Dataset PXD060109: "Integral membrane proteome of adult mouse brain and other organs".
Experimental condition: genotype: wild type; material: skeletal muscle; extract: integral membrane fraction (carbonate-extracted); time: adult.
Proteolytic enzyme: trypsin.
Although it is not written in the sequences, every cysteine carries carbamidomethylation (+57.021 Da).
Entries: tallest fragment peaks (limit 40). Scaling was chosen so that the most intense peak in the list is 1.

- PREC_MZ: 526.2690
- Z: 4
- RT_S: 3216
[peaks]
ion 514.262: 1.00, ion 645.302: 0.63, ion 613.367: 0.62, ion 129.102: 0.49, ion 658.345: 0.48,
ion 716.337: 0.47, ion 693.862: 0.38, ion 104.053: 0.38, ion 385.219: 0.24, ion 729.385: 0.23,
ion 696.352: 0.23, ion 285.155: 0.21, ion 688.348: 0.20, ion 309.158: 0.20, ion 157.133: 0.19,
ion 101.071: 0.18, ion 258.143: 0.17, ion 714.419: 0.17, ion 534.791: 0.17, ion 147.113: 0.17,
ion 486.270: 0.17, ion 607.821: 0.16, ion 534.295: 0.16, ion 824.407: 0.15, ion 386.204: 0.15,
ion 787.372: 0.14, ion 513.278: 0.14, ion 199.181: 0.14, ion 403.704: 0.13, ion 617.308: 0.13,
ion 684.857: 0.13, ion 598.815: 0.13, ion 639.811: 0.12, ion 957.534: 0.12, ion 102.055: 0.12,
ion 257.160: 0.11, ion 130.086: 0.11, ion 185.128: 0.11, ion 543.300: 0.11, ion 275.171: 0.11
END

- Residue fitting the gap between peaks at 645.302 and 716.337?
  Spacing 71.035 -> alanine (A), residue mass 71.037.

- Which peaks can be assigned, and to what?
  y_1 (147.113) | y_2 (275.171) | y_5 (613.367) | y_6 (714.419) | y_8 (957.534) | y_9^2+ (543.300) | y_10^2+ (607.821) | y_11^2+ (658.345) | y_12^2+ (693.862) | y_13^2+ (729.385) | b_3 (385.219) | b_4 (514.262) | b_5 (645.302) | b_6 (716.337) | b_7 (787.372) | y_1-H2O (129.102) | y_1-NH3 (130.086) | y_2-H2O (257.160) | y_2-NH3 (258.143) | y_3-NH3 (386.204) | y_9-H2O^2+ (534.295) | y_9-NH3^2+ (534.791) | y_10-H2O^2+ (598.815) | y_12-H2O^2+ (684.857) | a_4 (486.270) | a_5 (617.308) | a_6 (688.348) | immonium Q (101.071) | immonium E (102.055) | immonium M (104.053)

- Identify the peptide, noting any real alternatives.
  IRDQ[Deamidated]MAATEQDKTPLQQK
Posterior probability: 95%

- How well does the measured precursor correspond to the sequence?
  The calculated m/z comes out at 526.2691, for an error of -0.2 ppm.

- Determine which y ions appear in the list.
  y1, y2, y5, y6, y8, y9, y10, y11, y12 and y13.

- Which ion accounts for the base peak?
  The ion b_4 gives the peak at m/z 514.262; it corresponds to the first 4 residues (IRDQ), charge 1+.

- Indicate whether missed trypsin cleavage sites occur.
  2 skipped, after R2 and K12.